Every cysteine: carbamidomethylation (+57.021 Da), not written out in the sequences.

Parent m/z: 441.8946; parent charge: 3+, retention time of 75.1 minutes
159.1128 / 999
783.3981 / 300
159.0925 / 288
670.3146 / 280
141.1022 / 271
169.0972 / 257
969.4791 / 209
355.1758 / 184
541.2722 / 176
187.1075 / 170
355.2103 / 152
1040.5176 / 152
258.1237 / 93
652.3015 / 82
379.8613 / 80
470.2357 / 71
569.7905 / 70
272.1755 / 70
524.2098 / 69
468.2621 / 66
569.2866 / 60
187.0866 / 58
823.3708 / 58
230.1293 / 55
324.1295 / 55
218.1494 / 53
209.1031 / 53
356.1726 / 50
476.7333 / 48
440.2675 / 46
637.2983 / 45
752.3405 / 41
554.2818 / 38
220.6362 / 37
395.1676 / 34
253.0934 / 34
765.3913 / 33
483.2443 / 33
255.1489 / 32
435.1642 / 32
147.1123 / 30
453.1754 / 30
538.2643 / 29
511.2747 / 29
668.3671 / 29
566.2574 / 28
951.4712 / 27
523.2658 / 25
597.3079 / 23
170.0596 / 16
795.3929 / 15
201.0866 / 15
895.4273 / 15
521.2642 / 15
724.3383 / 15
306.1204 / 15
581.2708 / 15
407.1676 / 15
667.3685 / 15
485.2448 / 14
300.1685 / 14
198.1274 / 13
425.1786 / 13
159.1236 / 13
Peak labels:
mz,ion
147.1123,y1 +K
218.1494,y2 +A
355.2103,y3 +H
470.2357,y4 +D
670.3146,y6 +EA
485.2448,y8^2 +WL
1040.5176,y9 +A
569.2866,y10^2 +P
379.8613,y10^3
187.1075,b2 +SV
541.2722,b5 +PAW
783.3981,b7 +LE
969.4791,b9 +AD
652.3015,y6-H2O
476.7333,y8-NH3^2
169.0972,b2-H2O
523.2658,b5-H2O
765.3913,b7-H2O
951.4712,b9-H2O
159.1128,a2
201.0866,internal EA
209.1031,internal HA
230.1293,internal AW-CO
253.0934,internal DH
258.1237,internal AW
272.1755,internal WL-CO
300.1685,internal WL
324.1295,internal ADH
355.1758,internal PAW
395.1676,internal ADHA
453.1754,internal EADH
468.2621,internal PAWL
159.0925,imm W
569.7905,y10^2 M+1
Sequence: SVPAWLEADHAK (99%)
Precursor error: +0.1 ppm; Explained intensity: 79%; Cleavages seen: 10 of 11; From protein: Small ribosomal subunit protein uS4A (rpsD1, Q6MJ35); Protein positions: 168-179; Taxon: Bdellovibrio bacteriovorus; Measured neutral mass: 1322.662 Da
Probable co-eluting peptide: ASHEGVLVAEVIAGHNR (4+, m/z 440.49): b4 425.1786, y4 483.2443, y5 554.2818, b6 581.2708

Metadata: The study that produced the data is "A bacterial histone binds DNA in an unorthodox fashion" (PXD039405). Sample details: organism: Bdellovibrio bacteriovorus; material: cells; extract: whole cell extract; method: Q Exactive, HCD, 120 min gradient. The digesting enzyme was trypsin. Peptide fragmentation: HCD.